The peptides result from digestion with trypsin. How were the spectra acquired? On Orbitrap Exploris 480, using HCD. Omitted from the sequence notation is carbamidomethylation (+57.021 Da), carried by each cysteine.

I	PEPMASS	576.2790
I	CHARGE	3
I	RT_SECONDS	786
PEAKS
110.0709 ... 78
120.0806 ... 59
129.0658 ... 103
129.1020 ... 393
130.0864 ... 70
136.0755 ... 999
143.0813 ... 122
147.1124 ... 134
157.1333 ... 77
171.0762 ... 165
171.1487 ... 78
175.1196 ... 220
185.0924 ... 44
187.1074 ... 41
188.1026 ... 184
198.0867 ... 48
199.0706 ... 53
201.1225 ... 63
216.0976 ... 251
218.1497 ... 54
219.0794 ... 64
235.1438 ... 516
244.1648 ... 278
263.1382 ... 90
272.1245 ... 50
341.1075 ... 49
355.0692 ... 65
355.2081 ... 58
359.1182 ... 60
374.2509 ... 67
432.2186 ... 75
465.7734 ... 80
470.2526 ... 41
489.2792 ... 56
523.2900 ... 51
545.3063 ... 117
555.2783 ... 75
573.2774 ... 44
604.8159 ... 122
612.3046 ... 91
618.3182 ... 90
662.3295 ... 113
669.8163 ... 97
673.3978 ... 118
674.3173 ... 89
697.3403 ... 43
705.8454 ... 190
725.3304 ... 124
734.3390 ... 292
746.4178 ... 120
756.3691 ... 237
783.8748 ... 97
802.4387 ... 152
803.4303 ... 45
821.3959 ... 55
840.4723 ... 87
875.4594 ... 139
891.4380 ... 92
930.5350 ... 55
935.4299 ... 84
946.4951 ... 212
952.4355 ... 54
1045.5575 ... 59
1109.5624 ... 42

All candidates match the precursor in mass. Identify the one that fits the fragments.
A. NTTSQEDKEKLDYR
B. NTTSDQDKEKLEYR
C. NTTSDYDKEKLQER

C: NTTSDYDKEKLQER.

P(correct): 99%
Fragment assignments:
m/z 175.12: y1
m/z 432.22: y3
m/z 545.31: y4
m/z 673.40: y5
m/z 802.44: y6
m/z 930.54: y7
m/z 465.77: y7^2+
m/z 1045.56: y8
m/z 523.29: y8^2+
m/z 604.82: y9^2+
m/z 662.33: y10^2+
m/z 705.85: y11^2+
m/z 756.37: y12^2+
m/z 216.10: b2
m/z 198.09: b2-H2O
m/z 199.07: b2-NH3
m/z 188.10: a2
m/z 136.08: immonium Y